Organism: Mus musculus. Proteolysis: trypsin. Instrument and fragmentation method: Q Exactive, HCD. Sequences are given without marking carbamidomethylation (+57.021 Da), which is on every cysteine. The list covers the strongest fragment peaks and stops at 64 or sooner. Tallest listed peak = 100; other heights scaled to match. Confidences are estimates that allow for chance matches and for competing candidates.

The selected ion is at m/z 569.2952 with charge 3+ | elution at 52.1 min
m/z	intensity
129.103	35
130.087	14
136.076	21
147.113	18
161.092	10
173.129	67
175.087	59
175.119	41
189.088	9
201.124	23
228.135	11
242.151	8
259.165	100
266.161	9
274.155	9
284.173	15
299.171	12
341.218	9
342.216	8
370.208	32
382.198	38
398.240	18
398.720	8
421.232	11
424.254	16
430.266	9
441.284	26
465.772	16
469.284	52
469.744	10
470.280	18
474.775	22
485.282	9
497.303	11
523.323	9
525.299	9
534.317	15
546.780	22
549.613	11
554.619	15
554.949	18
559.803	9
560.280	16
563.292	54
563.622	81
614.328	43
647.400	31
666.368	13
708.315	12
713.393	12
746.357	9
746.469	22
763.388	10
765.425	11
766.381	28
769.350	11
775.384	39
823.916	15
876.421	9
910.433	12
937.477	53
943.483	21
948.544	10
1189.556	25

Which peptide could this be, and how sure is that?
* RTVQEVTEMDSVRR (prob. 99%)

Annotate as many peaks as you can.
175.119 -> y1 | 259.165 -> y4²⁺ | 763.388 -> y6 | 382.198 -> y6²⁺ | 546.780 -> y9²⁺ | 775.384 -> y13²⁺ | 485.282 -> b4 | 614.328 -> b5 | 713.393 -> b6 | 943.483 -> b8 | 1189.556 -> b10 | 766.381 -> b13²⁺ | 746.357 -> y6-NH3 | 398.720 -> b7-H2O²⁺ | 563.292 -> prec-H2O³⁺ | 563.622 -> prec-NH3³⁺

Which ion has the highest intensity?
Ion y4²⁺ is the peak at m/z 259.165: the last 4 residues (SVRR), charge 2+.

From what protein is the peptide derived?
Epiplakin (Eppk1, Q8R0W0), residues 1560 to 1573.

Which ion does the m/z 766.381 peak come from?
For m/z 766.381, the assignment is b13²⁺: the first 13 residues (RTVQEVTEMDSVR), charge 2+.

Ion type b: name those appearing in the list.
b4, b5, b6, b8, b10 and b13.